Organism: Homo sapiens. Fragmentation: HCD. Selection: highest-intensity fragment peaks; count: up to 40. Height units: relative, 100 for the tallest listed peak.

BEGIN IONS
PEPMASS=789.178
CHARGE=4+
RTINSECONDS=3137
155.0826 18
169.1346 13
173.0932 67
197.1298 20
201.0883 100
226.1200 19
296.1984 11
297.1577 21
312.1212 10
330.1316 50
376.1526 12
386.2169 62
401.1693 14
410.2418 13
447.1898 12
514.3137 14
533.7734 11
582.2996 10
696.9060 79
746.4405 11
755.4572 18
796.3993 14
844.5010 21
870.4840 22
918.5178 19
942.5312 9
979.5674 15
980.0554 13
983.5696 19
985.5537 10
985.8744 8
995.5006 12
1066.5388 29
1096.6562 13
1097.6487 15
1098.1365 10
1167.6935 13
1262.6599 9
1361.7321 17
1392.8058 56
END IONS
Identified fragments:
- y4, 386.2169
- y5 +K, 514.3137
- y7 +QL, 755.4572
- y8 +D, 870.4840
- y9 +I, 983.5696
- y10 +L, 1096.6562
- y11 +A, 1167.6935
- y13 +PQ, 1392.8058
- y13++, 696.9060
- y14++ +V, 746.4405
- y16++ +PV, 844.5010
- y20++, 979.5674
- y27+++, 918.5178
- b2 +AE, 201.0883
- b3 +E, 330.1316
- b4 +A, 401.1693
- b3-H2O, 312.1212
- a2, 173.0932
- internal-PG, 155.0826
- internal-PV-CO, 169.1346
- internal-PV, 197.1298
- internal-PQ, 226.1200
- internal-PVV, 296.1984
- internal-PQA, 297.1577
- internal-PYD, 376.1526
- internal-PQAL, 410.2418
- internal-APYD, 447.1898
Likeliest peptide: AEEAPYDAIHVGAAAPVVPQALIDQLKPGGR
Match probability: 0.90
Explained intensity: 81%
Taxon: Homo sapiens
Order not fixed by the main ion series: A1-E2, P5-V11, G12-A15, P16-V17, P19-Q20, Q25-L26, P28-R31